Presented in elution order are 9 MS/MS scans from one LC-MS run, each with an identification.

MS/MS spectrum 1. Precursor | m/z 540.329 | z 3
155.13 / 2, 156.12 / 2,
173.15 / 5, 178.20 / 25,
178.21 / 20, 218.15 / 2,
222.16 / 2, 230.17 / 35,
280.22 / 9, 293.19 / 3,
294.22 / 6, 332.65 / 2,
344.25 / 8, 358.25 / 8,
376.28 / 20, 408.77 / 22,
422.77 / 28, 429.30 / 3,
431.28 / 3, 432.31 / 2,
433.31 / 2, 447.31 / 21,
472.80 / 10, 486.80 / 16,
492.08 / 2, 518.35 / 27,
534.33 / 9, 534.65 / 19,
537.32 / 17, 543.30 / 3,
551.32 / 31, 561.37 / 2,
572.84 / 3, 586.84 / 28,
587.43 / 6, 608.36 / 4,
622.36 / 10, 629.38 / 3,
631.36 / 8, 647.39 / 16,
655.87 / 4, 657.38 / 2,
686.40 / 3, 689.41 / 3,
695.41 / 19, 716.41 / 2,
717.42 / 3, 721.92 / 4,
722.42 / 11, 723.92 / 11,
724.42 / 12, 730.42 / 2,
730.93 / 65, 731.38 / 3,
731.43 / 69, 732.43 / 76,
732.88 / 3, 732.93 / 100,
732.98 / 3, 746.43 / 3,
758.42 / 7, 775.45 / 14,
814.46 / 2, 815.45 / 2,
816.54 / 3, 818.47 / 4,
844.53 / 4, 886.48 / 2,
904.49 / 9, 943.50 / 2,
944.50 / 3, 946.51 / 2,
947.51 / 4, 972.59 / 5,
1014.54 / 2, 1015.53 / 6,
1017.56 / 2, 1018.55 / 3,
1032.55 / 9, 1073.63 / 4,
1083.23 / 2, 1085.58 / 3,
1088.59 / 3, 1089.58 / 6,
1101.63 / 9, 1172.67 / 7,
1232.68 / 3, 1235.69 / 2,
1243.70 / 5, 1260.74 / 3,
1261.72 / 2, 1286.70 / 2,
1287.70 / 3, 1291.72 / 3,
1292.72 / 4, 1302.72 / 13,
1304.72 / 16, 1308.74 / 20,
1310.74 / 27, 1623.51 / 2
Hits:
* [TMT6plex]-K[TMT6plex]QEQEAAK[TMT6plex] 0.99
Fragment assignments: 376.28 y1, 447.31 y2, 518.35 y3, 647.39 y4, 775.45 y5, 904.49 y6, 1032.55 y7, 587.43 b1, 294.22 b1(2+), 358.25 b2(2+), 844.53 b3, 422.77 b3(2+), 972.59 b4, 486.80 b4(2+), 1101.63 b5, 551.32 b5(2+), 1172.67 b6, 586.84 b6(2+), 1243.70 b7, 622.36 b7(2+), 429.30 y2-H2O, 629.38 y4-H2O, 758.42 y5-NH3, 886.48 y6-H2O, 1014.54 y7-H2O, 1015.53 y7-NH3, 816.54 a3, 1073.63 a5, 534.33 precursor-H2O(3+), 534.65 precursor-NH3(3+), 230.17 cleaved tag

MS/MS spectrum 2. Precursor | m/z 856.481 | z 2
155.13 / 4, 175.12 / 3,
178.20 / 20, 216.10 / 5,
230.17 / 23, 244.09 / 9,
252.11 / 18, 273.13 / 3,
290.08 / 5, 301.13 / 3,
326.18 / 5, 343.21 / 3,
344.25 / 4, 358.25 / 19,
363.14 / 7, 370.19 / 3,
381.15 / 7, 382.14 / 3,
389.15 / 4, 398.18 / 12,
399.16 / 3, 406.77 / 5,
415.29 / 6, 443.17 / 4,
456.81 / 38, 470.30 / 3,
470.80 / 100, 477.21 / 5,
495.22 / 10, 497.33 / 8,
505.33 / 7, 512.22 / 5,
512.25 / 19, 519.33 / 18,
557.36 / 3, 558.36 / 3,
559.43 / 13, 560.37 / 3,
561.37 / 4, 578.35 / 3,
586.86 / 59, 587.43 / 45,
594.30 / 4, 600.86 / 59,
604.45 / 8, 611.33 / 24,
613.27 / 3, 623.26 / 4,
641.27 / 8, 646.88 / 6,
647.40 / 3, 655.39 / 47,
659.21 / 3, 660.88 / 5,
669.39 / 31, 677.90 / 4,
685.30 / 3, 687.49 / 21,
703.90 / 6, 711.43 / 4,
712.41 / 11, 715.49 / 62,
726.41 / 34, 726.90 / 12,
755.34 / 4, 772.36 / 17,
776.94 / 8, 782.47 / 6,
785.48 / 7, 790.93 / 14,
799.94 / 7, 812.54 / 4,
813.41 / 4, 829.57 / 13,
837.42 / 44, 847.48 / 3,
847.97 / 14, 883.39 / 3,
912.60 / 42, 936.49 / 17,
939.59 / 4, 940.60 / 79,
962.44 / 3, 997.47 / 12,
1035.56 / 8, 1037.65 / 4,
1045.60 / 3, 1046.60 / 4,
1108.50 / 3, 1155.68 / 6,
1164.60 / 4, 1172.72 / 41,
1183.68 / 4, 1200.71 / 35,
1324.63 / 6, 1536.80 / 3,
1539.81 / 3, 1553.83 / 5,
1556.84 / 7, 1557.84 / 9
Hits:
* [TMT6plex]-K[TMT6plex]QPQPYHNEL 0.99
Fragment assignments: 512.25 y4, 772.36 y6, 997.47 y8, 587.43 b1, 715.49 b2, 812.54 b3, 940.60 b4, 1037.65 b5, 519.33 b5(2+), 1200.71 b6, 600.86 b6(2+), 669.39 b7(2+), 726.41 b8(2+), 790.93 b9(2+), 495.22 y4-NH3, 755.34 y6-NH3, 883.39 y7-NH3, 1108.50 y9-NH3, 660.88 b7-NH3(2+), 559.43 a1, 687.49 a2, 912.60 a4, 1172.72 a6, 847.48 precursor-H2O(2+), 847.97 precursor-NH3(2+), 363.14 int(HNE-H2O), 381.15 int(HNE), 398.18 int(PYH), 512.22 int(PYHN), 641.27 int(PYHNE), 230.17 cleaved tag

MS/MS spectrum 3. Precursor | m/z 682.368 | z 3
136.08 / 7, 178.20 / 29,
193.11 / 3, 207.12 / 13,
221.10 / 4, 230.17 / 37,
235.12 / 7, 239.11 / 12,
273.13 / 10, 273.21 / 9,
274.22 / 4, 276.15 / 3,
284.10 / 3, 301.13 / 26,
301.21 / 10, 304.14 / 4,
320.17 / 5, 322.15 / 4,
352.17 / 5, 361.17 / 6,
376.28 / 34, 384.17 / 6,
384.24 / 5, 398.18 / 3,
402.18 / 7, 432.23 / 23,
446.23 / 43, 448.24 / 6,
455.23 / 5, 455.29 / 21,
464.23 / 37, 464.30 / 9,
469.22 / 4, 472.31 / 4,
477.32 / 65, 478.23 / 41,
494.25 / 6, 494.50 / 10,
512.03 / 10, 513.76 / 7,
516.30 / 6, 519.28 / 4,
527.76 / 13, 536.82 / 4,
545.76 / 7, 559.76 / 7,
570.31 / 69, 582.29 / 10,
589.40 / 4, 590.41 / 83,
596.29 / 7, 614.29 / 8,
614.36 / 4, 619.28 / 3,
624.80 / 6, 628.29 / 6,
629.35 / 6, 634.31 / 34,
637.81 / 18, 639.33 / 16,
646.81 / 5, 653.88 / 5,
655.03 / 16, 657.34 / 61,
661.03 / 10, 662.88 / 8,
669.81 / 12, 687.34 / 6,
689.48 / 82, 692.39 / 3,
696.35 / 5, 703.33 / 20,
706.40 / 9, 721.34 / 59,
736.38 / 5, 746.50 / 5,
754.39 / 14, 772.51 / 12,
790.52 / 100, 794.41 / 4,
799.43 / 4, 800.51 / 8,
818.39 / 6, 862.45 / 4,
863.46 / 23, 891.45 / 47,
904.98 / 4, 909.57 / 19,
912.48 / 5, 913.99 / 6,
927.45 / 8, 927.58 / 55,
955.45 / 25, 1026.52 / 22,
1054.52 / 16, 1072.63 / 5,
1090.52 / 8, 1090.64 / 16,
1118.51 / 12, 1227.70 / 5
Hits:
* [TMT6plex]-AM[Oxidation]ADSPHYHTVLTK[TMT6plex] 0.99
Fragment assignments: 376.28 y1, 477.32 y2, 590.41 y3, 689.48 y4, 790.52 y5, 927.58 y6, 464.30 y6(2+), 1090.64 y7, 1227.70 y8, 614.36 y8(2+), 662.88 y9(2+), 706.40 y10(2+), 799.43 y12(2+), 301.21 b1, 448.24 b2, 519.28 b3, 634.31 b4, 721.34 b5, 818.39 b6, 955.45 b7, 478.23 b7(2+), 1118.51 b8, 559.76 b8(2+), 628.29 b9(2+), 772.51 y5-H2O, 909.57 y6-H2O, 455.29 y6-H2O(2+), 1072.63 y7-H2O, 536.82 y7-H2O(2+), 653.88 y9-H2O(2+), 384.24 b2-CH4SO, 570.31 b4-CH4SO, 657.34 b5-CH4SO, 703.33 b5-H2O, 754.39 b6-CH4SO, 891.45 b7-CH4SO, 469.22 b7-H2O(2+), 1054.52 b8-CH4SO, 619.28 b9-H2O(2+), 669.81 b10-H2O(2+), 273.21 a1, 927.45 a7, 1090.52 a8, 661.03 precursor-CH4SO(3+), 207.12 int(PH-CO), 221.10 int(HT-H2O), 235.12 int(PH), 239.11 int(HT), 273.13 int(HY-CO), 301.13 int(HY), 304.14 int(SPH-H2O), 322.15 int(SPH), 384.17 int(YHT-H2O), 398.18 int(PHY), 402.18 int(YHT), 136.08 immonium Y, 230.17 cleaved tag

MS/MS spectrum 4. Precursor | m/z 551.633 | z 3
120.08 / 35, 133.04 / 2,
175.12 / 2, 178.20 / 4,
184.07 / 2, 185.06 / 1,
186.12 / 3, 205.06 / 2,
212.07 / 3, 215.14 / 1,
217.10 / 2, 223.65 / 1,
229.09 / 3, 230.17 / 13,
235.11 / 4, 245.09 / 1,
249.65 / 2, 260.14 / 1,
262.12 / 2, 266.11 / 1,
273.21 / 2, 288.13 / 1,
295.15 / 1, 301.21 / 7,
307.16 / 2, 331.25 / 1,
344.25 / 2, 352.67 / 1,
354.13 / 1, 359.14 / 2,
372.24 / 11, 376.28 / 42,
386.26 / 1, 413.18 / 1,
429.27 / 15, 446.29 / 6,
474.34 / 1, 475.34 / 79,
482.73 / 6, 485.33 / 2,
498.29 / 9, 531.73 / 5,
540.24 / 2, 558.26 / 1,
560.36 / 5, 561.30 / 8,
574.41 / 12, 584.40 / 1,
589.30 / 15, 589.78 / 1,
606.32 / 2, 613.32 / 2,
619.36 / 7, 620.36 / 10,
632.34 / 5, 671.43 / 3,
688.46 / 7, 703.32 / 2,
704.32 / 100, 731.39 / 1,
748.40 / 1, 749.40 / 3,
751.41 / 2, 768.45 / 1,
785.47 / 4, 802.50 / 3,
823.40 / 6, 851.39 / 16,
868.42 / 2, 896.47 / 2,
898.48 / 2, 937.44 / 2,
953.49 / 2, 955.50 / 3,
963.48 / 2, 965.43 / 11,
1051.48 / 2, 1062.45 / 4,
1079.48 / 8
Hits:
* [TMT6plex]-AAGC[Carbamidomethyl]DFNNVVK[TMT6plex] 0.99
Fragment assignments: 376.28 y1, 475.34 y2, 574.41 y3, 688.46 y4, 802.50 y5, 301.21 b1, 372.24 b2, 429.27 b3, 589.30 b4, 704.32 b5, 851.39 b6, 965.43 b7, 1079.48 b8, 671.43 y4-NH3, 785.47 y5-NH3, 1062.45 b8-NH3, 273.21 a1, 344.25 a2, 561.30 a4, 823.40 a6, 937.44 a7, 1051.48 a8, 229.09 int(NN), 262.12 int(FN), 120.08 immonium F, 133.04 immonium C(cam), 230.17 cleaved tag

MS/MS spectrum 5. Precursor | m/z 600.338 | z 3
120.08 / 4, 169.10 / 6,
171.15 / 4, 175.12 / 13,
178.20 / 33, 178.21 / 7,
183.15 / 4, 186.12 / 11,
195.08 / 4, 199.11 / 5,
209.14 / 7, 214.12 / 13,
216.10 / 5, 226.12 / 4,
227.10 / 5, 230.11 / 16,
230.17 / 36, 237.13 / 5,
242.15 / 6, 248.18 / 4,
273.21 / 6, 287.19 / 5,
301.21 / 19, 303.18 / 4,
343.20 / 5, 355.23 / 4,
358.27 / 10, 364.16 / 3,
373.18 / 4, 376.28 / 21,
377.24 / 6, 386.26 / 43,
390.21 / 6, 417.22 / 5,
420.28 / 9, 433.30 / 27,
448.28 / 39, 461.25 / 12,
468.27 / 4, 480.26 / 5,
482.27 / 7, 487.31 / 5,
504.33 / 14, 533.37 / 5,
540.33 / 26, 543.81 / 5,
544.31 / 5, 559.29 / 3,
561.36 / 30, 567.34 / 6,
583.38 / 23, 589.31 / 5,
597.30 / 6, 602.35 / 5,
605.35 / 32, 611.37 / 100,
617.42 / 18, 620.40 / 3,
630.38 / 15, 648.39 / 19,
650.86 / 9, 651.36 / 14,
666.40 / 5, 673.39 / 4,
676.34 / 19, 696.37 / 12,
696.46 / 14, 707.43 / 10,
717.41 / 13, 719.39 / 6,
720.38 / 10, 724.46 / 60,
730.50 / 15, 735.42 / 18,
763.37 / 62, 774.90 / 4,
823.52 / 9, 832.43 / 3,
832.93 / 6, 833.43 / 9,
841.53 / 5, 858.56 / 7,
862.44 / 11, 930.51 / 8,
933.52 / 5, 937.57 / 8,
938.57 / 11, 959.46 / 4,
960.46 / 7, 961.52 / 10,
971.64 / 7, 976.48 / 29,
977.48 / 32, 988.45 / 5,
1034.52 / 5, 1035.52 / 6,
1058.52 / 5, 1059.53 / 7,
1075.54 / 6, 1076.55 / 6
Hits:
* [TMT6plex]-GVPGAIVNVSSQASQR 0.99
Fragment assignments: 175.12 y1, 303.18 y2, 390.21 y3, 461.25 y4, 589.31 y5, 676.34 y6, 763.37 y7, 862.44 y8, 976.48 y9, 1075.54 y10, 287.19 b1, 386.26 b2, 540.33 b4, 611.37 b5, 724.46 b6, 823.52 b7, 937.57 b8, 373.18 y3-NH3, 959.46 y9-NH3, 1058.52 y10-NH3, 358.27 a2, 583.38 a5, 696.46 a6, 226.12 int(PGA), 242.15 int(GAI), 230.17 cleaved tag, 977.48 y9+i, 1059.53 y10-NH3+i, 1076.55 y10+i

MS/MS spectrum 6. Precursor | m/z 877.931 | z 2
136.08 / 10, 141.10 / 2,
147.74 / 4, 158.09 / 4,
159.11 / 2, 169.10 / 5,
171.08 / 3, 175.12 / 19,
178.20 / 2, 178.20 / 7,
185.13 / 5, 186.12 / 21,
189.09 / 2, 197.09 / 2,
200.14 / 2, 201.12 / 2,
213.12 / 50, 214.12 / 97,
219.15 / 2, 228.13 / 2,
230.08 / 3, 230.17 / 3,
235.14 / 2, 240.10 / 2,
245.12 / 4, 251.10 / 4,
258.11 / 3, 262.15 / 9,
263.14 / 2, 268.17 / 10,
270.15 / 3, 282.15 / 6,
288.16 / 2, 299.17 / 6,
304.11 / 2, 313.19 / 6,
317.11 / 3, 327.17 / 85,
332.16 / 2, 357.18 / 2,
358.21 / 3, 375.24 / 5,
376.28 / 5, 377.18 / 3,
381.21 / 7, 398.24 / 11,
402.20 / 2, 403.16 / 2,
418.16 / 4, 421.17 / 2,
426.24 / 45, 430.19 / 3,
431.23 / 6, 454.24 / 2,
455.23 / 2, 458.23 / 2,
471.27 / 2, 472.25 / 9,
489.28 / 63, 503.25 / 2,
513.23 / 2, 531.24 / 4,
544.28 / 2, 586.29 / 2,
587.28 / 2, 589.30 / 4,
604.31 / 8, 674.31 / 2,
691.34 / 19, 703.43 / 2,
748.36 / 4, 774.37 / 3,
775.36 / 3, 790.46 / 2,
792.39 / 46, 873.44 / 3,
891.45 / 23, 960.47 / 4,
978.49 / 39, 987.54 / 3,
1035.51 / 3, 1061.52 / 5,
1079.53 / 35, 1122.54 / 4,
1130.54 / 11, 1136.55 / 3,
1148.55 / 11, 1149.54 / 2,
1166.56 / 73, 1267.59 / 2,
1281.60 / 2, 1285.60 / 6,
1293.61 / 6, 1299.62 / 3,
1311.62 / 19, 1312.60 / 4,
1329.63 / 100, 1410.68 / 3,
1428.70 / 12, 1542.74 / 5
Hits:
* [Acetyl]-AVNVYSTSVTSDNLSR 0.99
Fragment assignments: 175.12 y1, 262.15 y2, 375.24 y3, 489.28 y4, 604.31 y5, 691.34 y6, 792.39 y7, 891.45 y8, 978.49 y9, 1079.53 y10, 1166.56 y11, 1329.63 y12, 1428.70 y13, 1542.74 y14, 213.12 b2, 327.17 b3, 426.24 b4, 589.30 b5, 158.09 y1-NH3, 245.12 y2-NH3, 358.21 y3-NH3, 471.27 y4-H2O, 472.25 y4-NH3, 586.29 y5-H2O, 587.28 y5-NH3, 674.31 y6-NH3, 774.37 y7-H2O, 775.36 y7-NH3, 873.44 y8-H2O, 960.47 y9-H2O, 1061.52 y10-H2O, 1148.55 y11-H2O, 1149.54 y11-NH3, 1311.62 y12-H2O, 1312.60 y12-NH3, 1410.68 y13-H2O, 185.13 a2, 299.17 a3, 398.24 a4, 171.08 int(ST-H2O), 186.12 int(VN-CO), 189.09 int(ST), 200.14 int(NL-CO), 201.12 int(VT), 214.12 int(VN), 228.13 int(NL), 230.08 int(DN), 235.14 int(VY-CO), 251.10 int(YS), 263.14 int(VY), 270.15 int(TSV-H2O), 288.16 int(TSV), 304.11 int(TSD), 313.19 int(VNV), 317.11 int(SDN), 377.18 int(NVY), 418.16 int(TSDN), 430.19 int(SDNL), 136.08 immonium Y

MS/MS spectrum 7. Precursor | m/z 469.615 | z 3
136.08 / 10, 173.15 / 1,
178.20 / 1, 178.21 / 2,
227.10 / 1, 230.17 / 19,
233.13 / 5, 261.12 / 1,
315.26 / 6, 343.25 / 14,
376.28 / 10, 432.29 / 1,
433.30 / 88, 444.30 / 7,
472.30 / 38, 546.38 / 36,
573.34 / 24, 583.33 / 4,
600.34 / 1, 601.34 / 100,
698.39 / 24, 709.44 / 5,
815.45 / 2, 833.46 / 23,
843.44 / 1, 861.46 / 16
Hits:
* [TMT6plex]-LEEPYLGK[TMT6plex] 0.99
Fragment assignments: 376.28 y1, 433.30 y2, 546.38 y3, 709.44 y4, 343.25 b1, 472.30 b2, 601.34 b3, 698.39 b4, 861.46 b5, 583.33 b3-H2O, 843.44 b5-H2O, 315.26 a1, 444.30 a2, 573.34 a3, 833.46 a5, 227.10 int(EP), 233.13 int(PY-CO), 261.12 int(PY), 136.08 immonium Y, 230.17 cleaved tag

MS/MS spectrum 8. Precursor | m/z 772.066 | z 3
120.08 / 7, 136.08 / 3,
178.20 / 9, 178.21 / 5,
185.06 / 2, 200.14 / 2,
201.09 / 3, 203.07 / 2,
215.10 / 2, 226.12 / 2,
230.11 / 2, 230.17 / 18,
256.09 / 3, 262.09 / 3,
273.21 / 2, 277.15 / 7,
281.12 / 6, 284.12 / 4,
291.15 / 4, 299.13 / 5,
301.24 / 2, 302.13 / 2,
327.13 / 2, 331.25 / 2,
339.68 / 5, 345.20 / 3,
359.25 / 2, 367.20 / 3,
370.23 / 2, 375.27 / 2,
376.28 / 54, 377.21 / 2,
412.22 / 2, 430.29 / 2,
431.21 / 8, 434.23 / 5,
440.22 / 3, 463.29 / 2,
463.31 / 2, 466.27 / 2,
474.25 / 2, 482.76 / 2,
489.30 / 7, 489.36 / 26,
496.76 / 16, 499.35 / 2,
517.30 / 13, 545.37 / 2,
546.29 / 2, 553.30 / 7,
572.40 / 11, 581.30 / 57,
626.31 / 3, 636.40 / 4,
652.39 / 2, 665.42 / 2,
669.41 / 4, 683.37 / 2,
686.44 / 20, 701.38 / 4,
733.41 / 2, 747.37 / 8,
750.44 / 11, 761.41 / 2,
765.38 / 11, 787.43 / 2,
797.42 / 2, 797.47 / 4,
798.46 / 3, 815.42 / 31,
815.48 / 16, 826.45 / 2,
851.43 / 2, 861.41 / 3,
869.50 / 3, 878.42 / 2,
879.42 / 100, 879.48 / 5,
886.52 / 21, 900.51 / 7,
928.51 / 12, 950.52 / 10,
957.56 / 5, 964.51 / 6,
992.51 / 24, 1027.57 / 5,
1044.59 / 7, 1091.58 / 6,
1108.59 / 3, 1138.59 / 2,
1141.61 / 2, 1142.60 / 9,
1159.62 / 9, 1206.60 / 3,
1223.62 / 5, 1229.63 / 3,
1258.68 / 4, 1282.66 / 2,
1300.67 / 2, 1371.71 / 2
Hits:
* [TMT6plex]-M[Oxidation]GFPSNIVDSAAENM[Oxidation]IK[TMT6plex] 0.99
Fragment assignments: 376.28 y1, 489.36 y2, 636.40 y3, 750.44 y4, 879.48 y5, 950.52 y6, 1108.59 y8, 1223.62 y9, 377.21 b1, 434.23 b2, 581.30 b3, 765.38 b5, 879.42 b6, 992.51 b7, 1091.58 b8, 1206.60 b9, 359.25 y1-NH3, 572.40 y3-CH4SO, 686.44 y4-CH4SO, 733.41 y4-NH3, 815.48 y5-CH4SO, 886.52 y6-CH4SO, 957.56 y7-CH4SO, 1044.59 y8-CH4SO, 1159.62 y9-CH4SO, 1258.68 y10-CH4SO, 370.23 b2-CH4SO, 517.30 b3-CH4SO, 701.38 b5-CH4SO, 747.37 b5-H2O, 815.42 b6-CH4SO, 861.41 b6-H2O, 928.51 b7-CH4SO, 1027.57 b8-CH4SO, 1142.60 b9-CH4SO, 1229.63 b10-CH4SO, 1300.67 b11-CH4SO, 1371.71 b12-CH4SO, 553.30 a3, 851.43 a6, 964.51 a7, 185.06 int(DS-H2O), 201.09 int(AE), 203.07 int(DS), 215.10 int(VD), 230.11 int(SAA), 262.09 int(NM[Oxidation]), 281.12 int(PSN-H2O), 284.12 int(VDS-H2O), 299.13 int(PSN), 302.13 int(VDS), 412.22 int(PSNI), 626.31 int(PSNIVD), 120.08 immonium F, 230.17 cleaved tag

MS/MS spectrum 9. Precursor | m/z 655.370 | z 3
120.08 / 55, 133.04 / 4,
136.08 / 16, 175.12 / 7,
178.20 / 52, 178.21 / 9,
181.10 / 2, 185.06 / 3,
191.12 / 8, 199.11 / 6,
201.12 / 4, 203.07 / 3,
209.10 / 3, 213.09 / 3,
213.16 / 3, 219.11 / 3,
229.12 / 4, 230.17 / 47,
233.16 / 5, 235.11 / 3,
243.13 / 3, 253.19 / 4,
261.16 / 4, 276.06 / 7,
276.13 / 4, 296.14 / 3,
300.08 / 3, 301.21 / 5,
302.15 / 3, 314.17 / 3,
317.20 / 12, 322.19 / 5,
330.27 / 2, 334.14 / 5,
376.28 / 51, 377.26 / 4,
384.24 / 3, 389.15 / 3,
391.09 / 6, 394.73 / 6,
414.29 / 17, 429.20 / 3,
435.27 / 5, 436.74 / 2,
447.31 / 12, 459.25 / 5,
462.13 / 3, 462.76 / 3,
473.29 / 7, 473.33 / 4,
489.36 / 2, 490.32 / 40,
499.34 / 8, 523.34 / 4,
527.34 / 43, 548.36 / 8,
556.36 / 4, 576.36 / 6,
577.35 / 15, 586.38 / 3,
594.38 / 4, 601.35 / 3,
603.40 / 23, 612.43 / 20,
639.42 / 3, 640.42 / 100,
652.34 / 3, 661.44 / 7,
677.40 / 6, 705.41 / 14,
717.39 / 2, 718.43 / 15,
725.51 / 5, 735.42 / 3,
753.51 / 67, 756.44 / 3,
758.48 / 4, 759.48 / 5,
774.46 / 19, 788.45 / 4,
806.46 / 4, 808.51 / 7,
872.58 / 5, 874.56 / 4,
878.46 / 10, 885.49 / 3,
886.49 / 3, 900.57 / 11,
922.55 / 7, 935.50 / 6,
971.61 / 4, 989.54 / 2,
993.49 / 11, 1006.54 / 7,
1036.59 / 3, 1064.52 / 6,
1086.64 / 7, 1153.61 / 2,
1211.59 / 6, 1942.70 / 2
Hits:
* [TMT6plex]-SPLIIFADC[Carbamidomethyl]DLNK[TMT6plex] 0.99
Fragment assignments: 376.28 y1, 490.32 y2, 603.40 y3, 718.43 y4, 878.46 y5, 993.49 y6, 1064.52 y7, 1211.59 y8, 317.20 b1, 527.34 b3, 640.42 b4, 753.51 b5, 900.57 b6, 971.61 b7, 1086.64 b8, 473.29 y2-NH3, 586.38 y3-NH3, 499.34 a3, 612.43 a4, 725.51 a5, 872.58 a6, 191.12 int(FA-CO), 201.12 int(DL-CO), 219.11 int(FA), 229.12 int(DL), 233.16 int(IF-CO), 261.16 int(IF), 276.06 int(DC[Carbamidomethyl]), 334.14 int(FAD), 389.15 int(C[Carbamidomethyl]DL), 391.09 int(DC[Carbamidomethyl]D), 462.13 int(ADC[Carbamidomethyl]D), 120.08 immonium F, 133.04 immonium C(cam), 230.17 cleaved tag

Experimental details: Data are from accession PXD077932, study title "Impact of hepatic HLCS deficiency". This sample is of Mus musculus origin. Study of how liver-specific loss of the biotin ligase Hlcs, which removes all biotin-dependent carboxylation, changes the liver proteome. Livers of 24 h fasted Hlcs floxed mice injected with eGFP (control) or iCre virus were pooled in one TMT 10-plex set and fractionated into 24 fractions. Experimental condition: run type: fraction series; material: liver; genotype: Hlcs floxed; time: 24 h fasted; tmt mix: eGFP-injected control and iCre-injected Hlcs liver knockout; fraction: 3. Protease: trypsin. Fragmentation: HCD; instrument: Orbitrap Fusion Lumos.